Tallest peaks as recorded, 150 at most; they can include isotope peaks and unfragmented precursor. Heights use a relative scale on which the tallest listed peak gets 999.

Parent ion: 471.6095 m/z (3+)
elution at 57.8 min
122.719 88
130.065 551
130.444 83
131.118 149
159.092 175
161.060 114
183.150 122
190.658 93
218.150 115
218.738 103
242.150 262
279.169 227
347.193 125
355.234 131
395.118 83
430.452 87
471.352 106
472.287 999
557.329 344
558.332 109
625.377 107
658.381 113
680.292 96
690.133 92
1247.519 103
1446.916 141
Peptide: LQLLTWTPLEAK
Confidence: secure
Not ruled out: n/a
Modified residues: none; Error: -0.6 ppm; Matched intensity: 34%; Backbone bonds with an ion: 6 of 11; Organism: Homo sapiens
Assignments:
159.092 imm. W
218.150 y2
242.150 b2
279.169 y5++
347.193 y3
355.234 b3
557.329 y5
558.332 y5 isotope
658.381 y6

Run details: Species: Homo sapiens. Experimental condition: strain: HEK293T; material: cells; extract: in-gel tryptic digest of gel slices. Enzyme used for proteolysis: trypsin. Fragmentation by HCD; spectra measured on Orbitrap Fusion.